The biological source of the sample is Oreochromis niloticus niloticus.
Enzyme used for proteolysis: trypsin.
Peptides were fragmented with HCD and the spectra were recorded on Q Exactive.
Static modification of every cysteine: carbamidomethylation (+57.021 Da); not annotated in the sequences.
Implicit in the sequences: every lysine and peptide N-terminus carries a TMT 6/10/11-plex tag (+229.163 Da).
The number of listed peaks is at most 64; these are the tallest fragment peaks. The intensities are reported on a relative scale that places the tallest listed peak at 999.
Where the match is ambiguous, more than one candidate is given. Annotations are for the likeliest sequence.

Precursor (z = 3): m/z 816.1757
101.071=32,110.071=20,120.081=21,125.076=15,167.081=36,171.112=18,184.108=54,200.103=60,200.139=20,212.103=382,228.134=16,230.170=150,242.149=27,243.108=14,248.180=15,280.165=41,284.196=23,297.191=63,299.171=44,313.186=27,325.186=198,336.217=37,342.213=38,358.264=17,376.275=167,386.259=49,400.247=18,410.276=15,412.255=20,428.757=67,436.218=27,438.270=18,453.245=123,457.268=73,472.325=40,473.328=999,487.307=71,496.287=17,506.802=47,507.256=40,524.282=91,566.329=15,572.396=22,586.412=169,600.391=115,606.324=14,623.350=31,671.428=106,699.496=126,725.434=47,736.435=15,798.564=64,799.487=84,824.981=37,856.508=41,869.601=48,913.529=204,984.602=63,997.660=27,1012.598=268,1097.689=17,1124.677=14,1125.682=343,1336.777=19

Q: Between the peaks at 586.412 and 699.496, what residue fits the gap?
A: The separation is 113.084, consistent with leucine or isoleucine (L/I) at residue mass 113.084.

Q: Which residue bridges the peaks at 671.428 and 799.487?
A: The match is glutamine (Q): gap 128.059, residue mass 128.059.

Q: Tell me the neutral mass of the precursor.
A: In daltons, 2445.505, from (m/z − 1.00728) × 3.

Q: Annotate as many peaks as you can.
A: 376.275 [y1]; 473.328 [y2]; 586.412 [y3]; 699.496 [y4]; 798.564 [y5]; 869.601 [y6]; 997.660 [y7]; 386.259 [b2]; 487.307 [b3]; 600.391 [b4]; 671.428 [b5]; 799.487 [b6]; 856.508 [b7]; 913.529 [b8]; 1012.598 [b9]; 1125.682 [b10]; 1336.777 [b12]; 358.264 [a2]; 572.396 [a4]; 984.602 [a9]; 1097.689 [a10]; 171.112 [internal-AV]; 184.108 [internal-PN-CO]; 200.103 [internal-AQ]; 200.139 [internal-NI-CO]; 212.103 [internal-PN]; 228.134 [internal-NI]; 242.149 [internal-IQ]; 243.108 [internal-QGG]; 284.196 [internal-AVL]; 299.171 [internal-QAV]; 313.186 [internal-IAQ]; 325.186 [internal-LPN]; 412.255 [internal-IQAV]; 438.270 [internal-LPNI]; 453.245 [internal-PNIQ]; 524.282 [internal-PNIQA]; 623.350 [internal-PNIQAV]; 101.071 [imm(Q)]; 230.170 [tag ion]

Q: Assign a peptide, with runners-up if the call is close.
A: GVTIAQGGVLPNIQAVLLPK, almost certain

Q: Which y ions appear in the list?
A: y1, y2, y3, y4, y5, y6 and y7.